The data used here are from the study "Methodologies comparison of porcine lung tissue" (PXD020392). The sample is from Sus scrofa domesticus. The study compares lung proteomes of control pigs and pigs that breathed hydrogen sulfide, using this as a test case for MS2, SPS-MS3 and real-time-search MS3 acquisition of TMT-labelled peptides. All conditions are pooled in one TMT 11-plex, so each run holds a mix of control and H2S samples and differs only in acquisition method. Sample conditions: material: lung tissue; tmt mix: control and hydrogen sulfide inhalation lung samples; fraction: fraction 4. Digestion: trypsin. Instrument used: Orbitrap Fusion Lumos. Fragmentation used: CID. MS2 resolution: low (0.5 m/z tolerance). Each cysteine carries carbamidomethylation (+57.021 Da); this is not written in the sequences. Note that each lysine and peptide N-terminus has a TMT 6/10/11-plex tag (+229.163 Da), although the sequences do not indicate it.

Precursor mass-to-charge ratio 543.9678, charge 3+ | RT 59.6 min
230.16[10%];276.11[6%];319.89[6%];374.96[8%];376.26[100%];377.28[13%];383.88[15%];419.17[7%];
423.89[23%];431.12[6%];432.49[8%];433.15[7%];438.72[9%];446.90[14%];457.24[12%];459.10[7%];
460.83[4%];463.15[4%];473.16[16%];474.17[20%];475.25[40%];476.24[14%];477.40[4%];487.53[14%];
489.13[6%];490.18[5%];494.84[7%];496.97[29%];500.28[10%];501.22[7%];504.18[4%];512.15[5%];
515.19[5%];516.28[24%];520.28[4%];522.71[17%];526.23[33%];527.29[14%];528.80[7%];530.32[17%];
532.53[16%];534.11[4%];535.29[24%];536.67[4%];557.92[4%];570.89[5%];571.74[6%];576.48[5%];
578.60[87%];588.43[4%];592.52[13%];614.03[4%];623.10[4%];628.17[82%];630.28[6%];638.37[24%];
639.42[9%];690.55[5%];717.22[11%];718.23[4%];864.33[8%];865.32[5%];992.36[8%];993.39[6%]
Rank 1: N(+0.98)GDLSFQYVK
Assignment confidence: medium, 75%
Also possible: another sequence or form, very low, 25%
Fragment matches: 376.26 -> y(1); 475.25 -> y(2); 638.37 -> y(3); 383.88 -> y(4)(2+); 630.28 -> b(4); 717.22 -> b(5); 864.33 -> b(6); 992.36 -> b(7); 496.97 -> b(7)(2+); 578.60 -> b(8)(2+); 628.17 -> b(9)(2+); 423.89 -> b(6)-18(2+); 489.13 -> a(3); 457.24 -> y(5)(2+) or y(2)-18; 377.28 -> y(1) M+1; 476.24 -> y(2) M+1; 639.42 -> y(3) M+1; 718.23 -> b(5) M+1; 865.32 -> b(6) M+1; 993.39 -> b(7) M+1